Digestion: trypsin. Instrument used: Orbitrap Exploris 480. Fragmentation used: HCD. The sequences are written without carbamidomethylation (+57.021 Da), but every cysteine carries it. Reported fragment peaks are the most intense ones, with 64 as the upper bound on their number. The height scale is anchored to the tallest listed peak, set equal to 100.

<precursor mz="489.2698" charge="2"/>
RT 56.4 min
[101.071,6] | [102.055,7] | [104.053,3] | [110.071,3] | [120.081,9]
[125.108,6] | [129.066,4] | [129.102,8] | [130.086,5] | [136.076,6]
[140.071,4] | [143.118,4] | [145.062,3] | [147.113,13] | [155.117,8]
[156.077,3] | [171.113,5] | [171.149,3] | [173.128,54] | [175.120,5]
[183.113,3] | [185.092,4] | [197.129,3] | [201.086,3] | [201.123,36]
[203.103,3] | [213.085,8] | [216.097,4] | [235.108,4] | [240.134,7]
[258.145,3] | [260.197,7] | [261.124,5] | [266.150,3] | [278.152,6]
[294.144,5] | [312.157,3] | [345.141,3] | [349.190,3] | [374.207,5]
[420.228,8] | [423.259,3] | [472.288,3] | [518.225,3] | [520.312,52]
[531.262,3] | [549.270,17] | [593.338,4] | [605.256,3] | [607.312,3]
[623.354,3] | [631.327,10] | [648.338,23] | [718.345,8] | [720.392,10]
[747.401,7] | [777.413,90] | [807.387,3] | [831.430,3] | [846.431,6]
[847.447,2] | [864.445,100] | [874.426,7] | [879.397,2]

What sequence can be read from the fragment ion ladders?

Converting the precursor at m/z 489.2698 (2+) to neutral mass gives 976.525 Da.

y ladder, starting at 19.018 for water plus a proton, read from the C-terminus:
y1 147.113: +128.095 = K
y2 260.197: +113.084 = L/I
y3 423.259: +163.062 = Y
y4 520.312: +97.053 = P
y6 720.392: +200.080 = a gap (could be A + E, in either order)
y7 777.413: +57.021 = G
y8 864.445: +87.032 = S
Going from the last y ion to the whole peptide (MH+): 113.09 = L/I

b series, N-terminal end first, starting from the mass of a proton (1.007):
b2 201.123: +200.116 = a gap (could be L/I + S, or T + V, in either order)
b3 258.145: +57.022 = G
b ion 718.345: +460.200 = a stretch of undetermined residues
b ion 831.430: +113.085 = L/I
Step from the final b ion to the whole peptide (MH+ - H2O): 128.09 = K

Putting the steps together: LSG<200.080>PYLK. This is not a full sequence. L is written for L/I.

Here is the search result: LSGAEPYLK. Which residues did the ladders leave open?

Gap 200.080 -> AE (200.080)
Whole peptide: calculated 976.523 Da, measured 976.525.

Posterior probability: 99%
Fragment assignments: int GA-CO = 101.07; Imm-E = 102.06; int GA = 129.07; y1-H2O = 129.10; y1-NH3 = 130.09; Imm-Y = 136.08; int SG = 145.06; y1 = 147.11; a2 = 173.13; b2-H2O = 183.11; int AE = 201.09; b2 = 201.12; int SGA = 216.10; b3-H2O = 240.13; b3 = 258.15; y2 = 260.20; int PY = 261.12; int SGAE = 345.14; int PYL = 374.21; y3 = 423.26; y4 = 520.31; b7 = 718.35; y6 = 720.39; y7 = 777.41; b8 = 831.43; y8-H2O = 846.43; y8 = 864.45